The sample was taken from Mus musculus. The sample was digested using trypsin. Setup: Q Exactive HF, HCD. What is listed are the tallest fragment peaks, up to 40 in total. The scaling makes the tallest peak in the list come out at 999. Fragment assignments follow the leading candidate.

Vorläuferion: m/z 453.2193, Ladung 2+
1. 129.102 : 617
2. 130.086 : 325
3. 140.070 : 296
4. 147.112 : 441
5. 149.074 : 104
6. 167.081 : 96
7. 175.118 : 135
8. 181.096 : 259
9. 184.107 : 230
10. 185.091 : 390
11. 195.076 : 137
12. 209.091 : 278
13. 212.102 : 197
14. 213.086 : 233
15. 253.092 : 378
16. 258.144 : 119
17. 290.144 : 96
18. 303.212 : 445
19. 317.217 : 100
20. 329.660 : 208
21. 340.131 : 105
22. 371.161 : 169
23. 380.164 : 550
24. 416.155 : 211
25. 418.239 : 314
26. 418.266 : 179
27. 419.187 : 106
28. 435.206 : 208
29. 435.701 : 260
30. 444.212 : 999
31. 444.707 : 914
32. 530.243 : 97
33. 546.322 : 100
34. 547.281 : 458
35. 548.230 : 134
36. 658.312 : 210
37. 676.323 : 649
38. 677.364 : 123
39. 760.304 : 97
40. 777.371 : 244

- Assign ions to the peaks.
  [(147.112, "y1 +K"), (303.212, "y2 +R"), (418.239, "y3 +D"), (547.281, "y4 +E"), (676.323, "y5 +E"), (777.371, "y6 +T"), (380.164, "b6^2"), (129.102, "y1-H2O"), (130.086, "y1-NH3"), (658.312, "y5-H2O"), (329.660, "y5-H2O^2"), (212.102, "b2-H2O"), (213.086, "b2-NH3"), (371.161, "b6-H2O^2"), (444.212, "prec-H2O^2"), (444.707, "prec-NH3^2")]

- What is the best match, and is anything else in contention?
  QTEEDRK
How sure: very strong, 99%

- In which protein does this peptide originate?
  Myosin-2 (Myh2, G3UW82), residues 1860 to 1866 (shared; other genes: 6).

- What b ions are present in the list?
  b6.

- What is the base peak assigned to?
  The peak at m/z 444.212 comes from prec-H2O^2, that is, the whole peptide after loss of water.